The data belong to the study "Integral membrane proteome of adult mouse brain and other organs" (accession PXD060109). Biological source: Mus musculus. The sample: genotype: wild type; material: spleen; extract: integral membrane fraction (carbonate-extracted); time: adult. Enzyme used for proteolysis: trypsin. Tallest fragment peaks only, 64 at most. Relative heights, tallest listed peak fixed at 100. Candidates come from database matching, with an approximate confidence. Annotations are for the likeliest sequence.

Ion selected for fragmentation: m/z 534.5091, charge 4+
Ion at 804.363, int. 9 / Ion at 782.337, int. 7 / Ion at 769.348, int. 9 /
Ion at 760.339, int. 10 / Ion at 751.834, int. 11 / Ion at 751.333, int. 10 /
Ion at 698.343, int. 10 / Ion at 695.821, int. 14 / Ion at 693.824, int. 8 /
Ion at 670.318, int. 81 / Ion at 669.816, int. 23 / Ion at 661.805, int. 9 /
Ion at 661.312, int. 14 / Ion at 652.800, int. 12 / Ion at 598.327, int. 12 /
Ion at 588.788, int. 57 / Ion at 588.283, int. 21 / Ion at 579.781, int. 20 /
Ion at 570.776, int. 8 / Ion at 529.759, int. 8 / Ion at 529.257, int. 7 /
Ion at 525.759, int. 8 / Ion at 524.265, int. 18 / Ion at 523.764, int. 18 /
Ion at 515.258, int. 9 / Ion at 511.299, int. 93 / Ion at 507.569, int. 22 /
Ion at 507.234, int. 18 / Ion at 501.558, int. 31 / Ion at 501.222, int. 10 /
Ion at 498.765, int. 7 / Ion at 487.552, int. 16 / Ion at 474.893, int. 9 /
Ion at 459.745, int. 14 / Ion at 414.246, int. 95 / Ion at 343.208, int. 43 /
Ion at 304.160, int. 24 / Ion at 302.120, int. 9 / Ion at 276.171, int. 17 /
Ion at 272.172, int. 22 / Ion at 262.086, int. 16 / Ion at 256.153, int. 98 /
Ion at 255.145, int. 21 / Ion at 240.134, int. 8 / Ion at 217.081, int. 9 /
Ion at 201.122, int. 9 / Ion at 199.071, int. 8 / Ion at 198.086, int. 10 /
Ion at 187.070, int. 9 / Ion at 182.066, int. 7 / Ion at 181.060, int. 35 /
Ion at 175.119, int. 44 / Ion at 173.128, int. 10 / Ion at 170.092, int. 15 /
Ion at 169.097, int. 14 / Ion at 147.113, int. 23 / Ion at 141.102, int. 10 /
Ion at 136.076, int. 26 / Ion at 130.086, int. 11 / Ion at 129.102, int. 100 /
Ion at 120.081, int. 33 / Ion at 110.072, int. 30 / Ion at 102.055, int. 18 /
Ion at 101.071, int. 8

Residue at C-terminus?
Arginine, symbol R.

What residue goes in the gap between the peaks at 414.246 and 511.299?
Measured gap 97.053 versus residue mass 97.053: a match to proline (P).

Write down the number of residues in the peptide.
The peptide is 19 residues long.

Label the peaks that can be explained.
y5^2 256.153
y4 414.246
y5 511.299
y1 175.119
y3 343.208
imm F 120.081
imm H 110.072
imm Y 136.076
y2 272.172
y2-NH3 255.145
b5-H2O 588.283
b10^2 579.781
imm E 102.055
b2 276.171
b12-H2O^2 695.821
internal-PA 169.097
b11^2 661.312
b11-NH3^2 652.800
y6 598.327
b13-H2O^2 760.339
internal-PA-CO 141.102
internal-SL-CO 173.128
internal-ES 217.081
internal-SL 201.122
b13^2 769.348
internal-LHTY 515.258
b10-H2O^2 570.776
b9^2 M+1 529.759
internal-ES-H2O 199.071
internal-PAA 240.134
b9^2 529.257

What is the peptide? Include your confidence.
FKNESNSLHTYSESPAAPR
Reliability: 0.98

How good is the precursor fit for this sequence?
That is an error of -0.3 ppm, since the calculated m/z is 534.5093.